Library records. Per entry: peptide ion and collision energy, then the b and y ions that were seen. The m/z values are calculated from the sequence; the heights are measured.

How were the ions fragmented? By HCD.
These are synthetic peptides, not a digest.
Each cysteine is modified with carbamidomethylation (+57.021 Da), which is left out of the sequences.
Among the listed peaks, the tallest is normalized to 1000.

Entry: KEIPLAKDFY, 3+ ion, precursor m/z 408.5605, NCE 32
371.229: 1000 b3
182.081: 542 y1
468.282: 422 b4
643.309: 278 y5
572.271: 154 y4
258.145: 105 b2
581.366: 67 b5
329.150: 45 y2
756.393: 34 y6
652.403: 32 b6

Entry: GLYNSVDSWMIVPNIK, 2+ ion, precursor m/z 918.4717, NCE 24
471.293: 1000 y4
570.361: 288 y5
1202.624: 236 y10
814.486: 131 y7
683.445: 89 y6
1301.692: 81 y11
1087.597: 79 y9
1365.651: 74 b12
1000.565: 68 y8
1388.724: 61 y12
1266.582: 52 b11
634.320: 37 b6
535.251: 36 b5
334.176: 31 b3
833.419: 30 y14 2+
1502.767: 28 y13
147.113: 28 y1
1153.498: 26 b10
1022.458: 26 b9
749.346: 25 b7
448.219: 22 b4
374.240: 22 y3
260.197: 19 y2
836.378: 18 b8
171.113: 12 b2
751.887: 9 y13 2+

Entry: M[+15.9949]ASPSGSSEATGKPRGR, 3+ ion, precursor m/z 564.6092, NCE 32
693.858: 1000 y14 2+
737.374: 353 y15 2+
219.080: 322 b2
772.892: 145 y16 2+
645.331: 131 y13 2+
306.112: 123 b3
601.815: 87 y12 2+
573.305: 34 y11 2+
529.789: 26 y10 2+
421.751: 24 y8 2+
485.294: 8 y4
232.140: 6 y2

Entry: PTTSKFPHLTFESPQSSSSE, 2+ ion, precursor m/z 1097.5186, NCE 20
721.300: 1000 y7
808.332: 719 y8
662.351: 719 b6
1009.547: 609 b9
1023.992: 549 b19 2+
936.960: 533 b17 2+
980.476: 512 b18 2+
893.444: 510 b16 2+
1532.686: 486 y14
1386.705: 462 b12
1185.491: 448 y11
515.282: 375 b5
1473.737: 358 b13
849.928: 336 b15 2+
1084.443: 317 y10
1110.594: 309 b10
998.468: 281 y18 2+
1679.755: 194 y15
896.462: 165 b8
1257.663: 161 b11
1298.575: 147 y12
387.187: 123 b4
496.189: 117 y5
947.945: 87 y17 2+
1048.992: 77 y19 2+
300.155: 63 b3